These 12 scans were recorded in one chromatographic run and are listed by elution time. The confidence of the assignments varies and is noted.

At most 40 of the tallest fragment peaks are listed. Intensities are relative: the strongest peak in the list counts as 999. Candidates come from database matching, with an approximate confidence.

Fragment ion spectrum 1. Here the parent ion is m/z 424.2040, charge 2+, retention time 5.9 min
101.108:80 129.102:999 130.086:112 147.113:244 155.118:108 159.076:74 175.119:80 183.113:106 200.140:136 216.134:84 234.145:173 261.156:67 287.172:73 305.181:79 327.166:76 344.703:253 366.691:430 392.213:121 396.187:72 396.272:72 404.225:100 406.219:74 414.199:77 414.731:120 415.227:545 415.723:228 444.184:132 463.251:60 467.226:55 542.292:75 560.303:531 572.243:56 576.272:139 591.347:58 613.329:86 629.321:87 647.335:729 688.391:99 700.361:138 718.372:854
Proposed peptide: DRGDQTR
Probability correct: 0.90
Intensity explained: 12%; Backbone bonds with an ion: 5 of 6; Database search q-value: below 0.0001; Source protein: Translation initiation factor IF-3 (infC, B2UMJ5); Species: Akkermansia muciniphila
Peaks accounted for: 366.69 [y6^2]; 576.27 [y5]; 444.18 [b4]; 404.23 [y3]; 175.12 [y1]; 572.24 [b5]
Likely interfering peptide: KASPASASK/2 at m/z 423.74, with 147.11 [y1]; 200.14 [b2]; 234.15 [y2]; 287.17 [b3]; 305.18 [y3]; 392.21 [y4]; 463.25 [y5]; 542.29 [b6]; 560.30 [y6]; 613.33 [b7]; 647.34 [y7]; 700.36 [b8]; 718.37 [y8]

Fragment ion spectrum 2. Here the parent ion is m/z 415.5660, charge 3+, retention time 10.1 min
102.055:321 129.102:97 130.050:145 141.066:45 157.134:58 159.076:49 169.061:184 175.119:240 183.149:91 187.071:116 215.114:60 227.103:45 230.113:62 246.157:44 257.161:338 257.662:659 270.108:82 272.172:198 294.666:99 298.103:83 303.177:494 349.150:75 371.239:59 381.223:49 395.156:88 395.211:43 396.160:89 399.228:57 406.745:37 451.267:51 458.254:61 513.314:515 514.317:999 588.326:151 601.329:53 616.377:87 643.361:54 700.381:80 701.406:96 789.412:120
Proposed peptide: LASALPSQKDSK
Probability correct: 0.60
Alternative assignments: another sequence or form (prob. 0.40)
Peaks accounted for: 789.41 [y7]; 129.10 [y1-18]; 157.13 [a2]; 395.21 [y7^2]

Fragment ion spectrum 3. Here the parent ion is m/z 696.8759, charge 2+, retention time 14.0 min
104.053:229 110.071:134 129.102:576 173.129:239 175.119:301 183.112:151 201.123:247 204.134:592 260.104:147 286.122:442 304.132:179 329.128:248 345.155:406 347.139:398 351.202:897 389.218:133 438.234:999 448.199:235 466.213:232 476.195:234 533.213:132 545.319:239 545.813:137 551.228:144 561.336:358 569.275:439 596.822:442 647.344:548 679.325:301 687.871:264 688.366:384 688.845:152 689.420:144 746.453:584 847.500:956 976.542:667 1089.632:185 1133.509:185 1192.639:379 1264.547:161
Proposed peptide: VTCLETGKSTVVR
Probability correct: 0.90
Intensity explained: 47%; Backbone bonds with an ion: 8 of 12; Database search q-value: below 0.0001; Source protein: Probable endolytic peptidoglycan transglycosylase RlpA (rlpA, B2UQM0); Species: Akkermansia muciniphila
Peaks accounted for: 847.50 [y8]; 976.54 [y9]; 746.45 [y7]; 647.34 [y12^2]; 596.82 [y11^2]; 286.12 [b3-18]; 688.37 [prec-17^2]; 1192.64 [y11]; 561.34 [y5]; 175.12 [y1]; 687.87 [prec-18^2]; 201.12 [b2]; 173.13 [a2]; 545.32 [y10^2]; 1089.63 [y10]; 304.13 [b3]; 183.11 [b2-18]

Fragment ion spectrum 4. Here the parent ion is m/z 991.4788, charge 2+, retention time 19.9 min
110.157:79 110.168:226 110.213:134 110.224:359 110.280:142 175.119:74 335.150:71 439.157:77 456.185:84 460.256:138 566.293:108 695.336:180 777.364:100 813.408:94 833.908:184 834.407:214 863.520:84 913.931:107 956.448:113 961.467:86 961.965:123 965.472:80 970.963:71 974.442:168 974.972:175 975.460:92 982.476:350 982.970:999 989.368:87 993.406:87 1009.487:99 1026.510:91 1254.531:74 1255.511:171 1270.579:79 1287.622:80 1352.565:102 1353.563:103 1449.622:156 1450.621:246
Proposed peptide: VSELHEFNPMLGHRGCR
Probability correct: 0.90
Intensity explained: 44%; Backbone bonds with an ion: 7 of 16; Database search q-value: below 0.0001; Source protein: Pyruvate, phosphate dikinase (Amuc_1974, B2UNS1); Species: Akkermansia muciniphila
Peaks accounted for: 982.97 [prec-17^2]; 982.48 [prec-18^2]; 834.41 [y14^2+i]; 833.91 [y14^2]; 695.34 [b6]; 956.45 [b8]; 566.29 [b5]; 777.36 [y13^2]; 1009.49 [y9-17]; 1026.51 [y9]; 1287.62 [y11]; 175.12 [y1]; 335.15 [y3]

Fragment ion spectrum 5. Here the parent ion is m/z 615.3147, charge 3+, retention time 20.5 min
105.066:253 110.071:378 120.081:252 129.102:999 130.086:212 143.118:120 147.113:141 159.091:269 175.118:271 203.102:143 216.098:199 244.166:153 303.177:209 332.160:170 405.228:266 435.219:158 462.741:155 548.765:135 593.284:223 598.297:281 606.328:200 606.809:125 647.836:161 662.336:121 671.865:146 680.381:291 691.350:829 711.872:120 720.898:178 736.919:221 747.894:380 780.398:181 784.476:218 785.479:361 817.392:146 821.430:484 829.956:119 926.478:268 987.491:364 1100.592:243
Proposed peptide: TTFISVVGDDGHGRQVR
Probability correct: 0.90
Intensity explained: 38%; Backbone bonds with an ion: 9 of 16; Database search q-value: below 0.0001; Source protein: Bifunctional protein HldE (hldE, B2UNE1); Species: Akkermansia muciniphila
Peaks accounted for: 691.35 [y13^2]; 821.43 [y15^2]; 747.89 [y14^2]; 110.07 [immonium H]; 598.30 [y11^2]; 175.12 [y1]; 405.23 [y7^2]; 120.08 [immonium F]; 332.16 [b3-18]; 647.84 [y12^2]; 462.74 [y8^2]; 203.10 [b2]; 548.77 [y10^2]

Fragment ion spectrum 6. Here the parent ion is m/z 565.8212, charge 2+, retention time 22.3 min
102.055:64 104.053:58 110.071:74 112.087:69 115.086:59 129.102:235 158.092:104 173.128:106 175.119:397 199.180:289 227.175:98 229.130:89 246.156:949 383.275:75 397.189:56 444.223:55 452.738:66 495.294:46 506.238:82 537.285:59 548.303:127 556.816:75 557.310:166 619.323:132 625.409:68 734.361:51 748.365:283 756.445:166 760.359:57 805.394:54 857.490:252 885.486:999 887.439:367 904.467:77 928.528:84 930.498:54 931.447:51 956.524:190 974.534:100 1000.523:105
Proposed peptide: LIRELMEAR
Probability correct: 0.50
Alternative assignments: IIRELMEAR (prob. 0.50)
Peaks accounted for, assuming the first: 885.49 [b7]; 246.16 [y2]; 175.12 [y1]; 887.44 [y7-17]; 199.18 [a2]; 748.37 [y6]; 857.49 [a7]; 956.52 [b8]; 557.31 [prec-17^2]; 756.45 [b6]; 619.32 [y5]; 1000.52 [y8-17]; 158.09 [y1-17]; 227.18 [b2]; 229.13 [y2-17]; 928.53 [a8]; 506.24 [y4]; 904.47 [y7]; 383.28 [b3]; 556.82 [prec-18^2]; 112.09 [immonium R-17]; 625.41 [b5]; 452.74 [y7^2]; 102.06 [immonium E]; 104.05 [immonium M]; 444.22 [y7-17^2]; 495.29 [b4-17]

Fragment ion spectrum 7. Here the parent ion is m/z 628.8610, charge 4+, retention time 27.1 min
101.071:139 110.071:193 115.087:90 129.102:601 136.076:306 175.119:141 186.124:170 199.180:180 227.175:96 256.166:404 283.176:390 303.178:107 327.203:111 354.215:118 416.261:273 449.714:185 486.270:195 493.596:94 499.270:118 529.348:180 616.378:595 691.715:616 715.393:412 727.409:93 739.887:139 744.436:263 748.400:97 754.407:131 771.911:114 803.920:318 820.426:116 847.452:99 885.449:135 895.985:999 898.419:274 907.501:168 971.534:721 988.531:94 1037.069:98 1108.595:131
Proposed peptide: AAIIAPGKPSVTAVQHPGVMAVIER
Probability correct: 0.90
Intensity explained: 55%; Backbone bonds with an ion: 9 of 24; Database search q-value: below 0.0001; Source protein: Dihydrofolate synthase/folylpolyglutamate synthase (Amuc_0918, B2UQL5); Species: Akkermansia muciniphila
Peaks accounted for: 895.99 [y17^2]; 971.53 [y9]; 691.72 [y20^3]; 715.39 [y21^3]; 256.17 [b3]; 283.18 [int PGK]; 486.27 [y9^2]; 110.07 [immonium H]; 199.18 [int II-28]; 186.12 [int GK]; 175.12 [y1]; 101.07 [immonium Q]; 754.41 [y14^2]; 1108.60 [y10]; 354.22 [int APGK]; 847.45 [y16^2]; 1037.07 [y20^2]; 227.18 [int II]; 115.09 [a2]
Likely interfering peptide: KLLDYVKREDM[+15.9949]AQYQSLIQR/4 at m/z 629.08, with 303.18 [y2]; 416.26 [y3]; 529.35 [y4]; 616.38 [y5]; 744.44 [y6]; 907.50 [y7]

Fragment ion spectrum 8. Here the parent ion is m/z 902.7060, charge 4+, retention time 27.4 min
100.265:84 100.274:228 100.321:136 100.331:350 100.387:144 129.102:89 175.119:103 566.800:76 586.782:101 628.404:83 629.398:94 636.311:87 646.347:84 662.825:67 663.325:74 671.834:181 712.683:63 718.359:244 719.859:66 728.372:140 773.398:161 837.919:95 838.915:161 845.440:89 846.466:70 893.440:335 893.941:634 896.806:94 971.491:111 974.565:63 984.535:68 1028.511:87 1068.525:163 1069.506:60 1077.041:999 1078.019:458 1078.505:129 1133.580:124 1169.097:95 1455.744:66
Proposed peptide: EKGKEENQTQVALPNGGNFDYNSIKTVAASGNVK
Probability correct: 0.90
Intensity explained: 44%; Backbone bonds with an ion: 9 of 33; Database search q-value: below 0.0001; Source protein: Organic solvent tolerance-like N-terminal domain-containing protein (Amuc_0678, B2UPY0); Species: Akkermansia muciniphila
Peaks accounted for: 1077.04 [y21^2]; 718.36 [y21^3]; 671.83 [b12^2]; 1068.53 [y21-17^2]; 728.37 [b13^2]; 1133.58 [y22^2]; 971.49 [y19^2]; 586.78 [b10^2]; 1169.10 [y23^2]; 129.10 [y1-18]; 1028.51 [y20^2]; 636.31 [b11^2]; 646.35 [y7]; 663.33 [b12-17^2]; 846.47 [y9]; 662.83 [b12-18^2]; 1455.74 [b13]; 719.86 [b13-17^2]; 974.57 [y10]

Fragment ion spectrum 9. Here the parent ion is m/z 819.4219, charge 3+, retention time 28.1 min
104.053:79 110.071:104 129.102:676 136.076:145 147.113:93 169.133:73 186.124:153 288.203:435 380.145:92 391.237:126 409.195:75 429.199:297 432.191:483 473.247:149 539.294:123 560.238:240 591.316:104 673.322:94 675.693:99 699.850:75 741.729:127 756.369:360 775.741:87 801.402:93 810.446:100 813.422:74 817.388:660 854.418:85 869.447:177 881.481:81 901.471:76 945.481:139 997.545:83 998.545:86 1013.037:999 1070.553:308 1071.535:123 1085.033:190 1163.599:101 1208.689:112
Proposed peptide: MGKDPITCRPADLIKPGMEDLR
Probability correct: 0.90
Intensity explained: 50%; Backbone bonds with an ion: 7 of 21; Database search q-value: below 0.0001; Source protein: Methylmalonyl-CoA carboxytransferase (Amuc_2034, B2UP73); Species: Akkermansia muciniphila
Peaks accounted for: 1013.04 [y18^2]; 817.39 [y7]; 432.19 [b4]; 288.20 [y2]; 1070.55 [y19^2]; 1085.03 [b20^2]; 186.12 [int GK]; 473.25 [y8^2]; 945.48 [y8]; 775.74 [y21^3]; 104.05 [immonium M]; 409.20 [y7^2]; 699.85 [b13^2]; 813.42 [prec-18^3]
Likely interfering peptide: SEYFLKLPGDSQPR/2 at m/z 818.92, with 380.15 [b3]; 756.37 [y7]; 869.45 [y8]; 881.48 [b7]; 997.55 [y9]

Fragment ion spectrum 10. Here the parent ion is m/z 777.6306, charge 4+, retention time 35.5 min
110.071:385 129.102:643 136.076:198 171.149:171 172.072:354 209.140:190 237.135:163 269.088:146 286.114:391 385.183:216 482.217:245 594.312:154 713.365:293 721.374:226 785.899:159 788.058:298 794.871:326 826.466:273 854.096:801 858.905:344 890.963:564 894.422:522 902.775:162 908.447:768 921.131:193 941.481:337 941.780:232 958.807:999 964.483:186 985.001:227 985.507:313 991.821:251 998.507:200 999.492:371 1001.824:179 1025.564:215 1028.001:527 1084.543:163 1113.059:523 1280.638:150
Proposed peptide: NGNVYPTHGLGPIAQYMNLARKDDCFGR
Probability correct: 0.99
Intensity explained: 56%; Backbone bonds with an ion: 14 of 27; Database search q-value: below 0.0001; Source protein: Glycosyl hydrolase family 109 protein 1 (Amuc_0017, B2UL75); Species: Akkermansia muciniphila
Peaks accounted for: 854.10 [y23^3]; 908.45 [y24^3]; 1028.00 [y18^2]; 1113.06 [y20^2]; 894.42 [y15^2]; 286.11 [b3]; 110.07 [immonium H]; 999.49 [y17^2]; 172.07 [b2]; 858.91 [y14^2]; 941.48 [y25^3]; 794.87 [y13^2]; 788.06 [y21^3]; 482.22 [y4]; 385.18 [b4]; 998.51 [y27^3]; 136.08 [immonium Y]; 1084.54 [y19^2]; 1280.64 [y23^2]; 269.09 [b3-17]

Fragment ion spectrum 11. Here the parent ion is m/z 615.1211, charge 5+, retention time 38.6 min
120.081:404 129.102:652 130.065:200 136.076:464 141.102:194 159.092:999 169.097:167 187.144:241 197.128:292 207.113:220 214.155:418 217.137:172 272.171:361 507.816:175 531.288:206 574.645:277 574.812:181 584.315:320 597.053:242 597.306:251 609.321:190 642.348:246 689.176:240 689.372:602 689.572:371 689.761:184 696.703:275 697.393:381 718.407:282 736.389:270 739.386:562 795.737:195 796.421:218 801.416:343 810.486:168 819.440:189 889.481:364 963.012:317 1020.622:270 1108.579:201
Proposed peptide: LTGANGGVWGAYFGEHRFMPLLLSHNVK
Probability correct: 0.90
Intensity explained: 53%; Backbone bonds with an ion: 9 of 27; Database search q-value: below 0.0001; Source protein: Verru_Chthon cassette protein A (Amuc_0172, B2ULX2); Species: Akkermansia muciniphila
Peaks accounted for: 159.09 [immonium W]; 129.10 [y1-18]; 739.39 [y19^3]; 136.08 [immonium Y]; 120.08 [immonium F]; 697.39 [y6]; 889.48 [y15^2]; 801.42 [y20^3]; 584.32 [y5]; 963.01 [y16^2]; 197.13 [b2-18]; 696.70 [y17^3]; 1020.62 [y9]; 642.35 [y16^3]; 187.14 [a2]; 1108.58 [y19^2]; 810.49 [y7]

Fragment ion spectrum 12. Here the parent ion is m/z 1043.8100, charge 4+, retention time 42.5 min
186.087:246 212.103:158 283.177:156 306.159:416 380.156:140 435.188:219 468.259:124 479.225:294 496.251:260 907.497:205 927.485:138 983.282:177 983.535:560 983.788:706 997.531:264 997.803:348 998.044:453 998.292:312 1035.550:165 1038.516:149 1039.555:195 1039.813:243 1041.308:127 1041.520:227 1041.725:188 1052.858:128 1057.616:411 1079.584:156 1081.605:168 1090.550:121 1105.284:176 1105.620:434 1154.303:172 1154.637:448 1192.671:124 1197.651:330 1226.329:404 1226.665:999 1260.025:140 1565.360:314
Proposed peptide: NAGPGVSEFAIPAGTSAVRLTYKAPQPDAIINEVIFSSRK
Probability correct: 0.60
Alternative assignments: another sequence or form (prob. 0.40)
Peaks accounted for: 1226.67 [y34^3+i]; 983.79 [y37^4+2i]; 983.54 [y37^4+i]; 1154.64 [y32^3+i]; 1105.62 [y31^3+i]; 1226.33 [y34^3]; 1565.36 [y29^2]; 479.23 [b6-17]; 496.25 [b6]; 186.09 [b2]; 1039.81 [prec-17^4+i]; 435.19 [int SEFA]; 907.50 [y16^2]; 1039.56 [prec-17^4]; 983.28 [y37^4]; 1105.28 [y31^3]; 1154.30 [y32^3]; 1081.61 [y30^3]; 212.10 [int GPG]; 1079.58 [y9]; 380.16 [b5-17]; 468.26 [a6]; 1192.67 [y10]

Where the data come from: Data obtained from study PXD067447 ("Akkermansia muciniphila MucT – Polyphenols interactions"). Taxonomy: Akkermansia muciniphila ATCC BAA-835. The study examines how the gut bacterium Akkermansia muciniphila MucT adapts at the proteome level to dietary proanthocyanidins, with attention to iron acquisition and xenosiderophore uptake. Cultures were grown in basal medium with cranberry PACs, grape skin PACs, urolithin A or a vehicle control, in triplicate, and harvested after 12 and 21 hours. Sample details: strain: MucT (ATCC BAA-835); material: cells; medium: basal medium; treatment: vehicle control; time: 21 h. The proteins underwent trypsin digestion. Instrument: Orbitrap Exploris 480; fragmentation: HCD.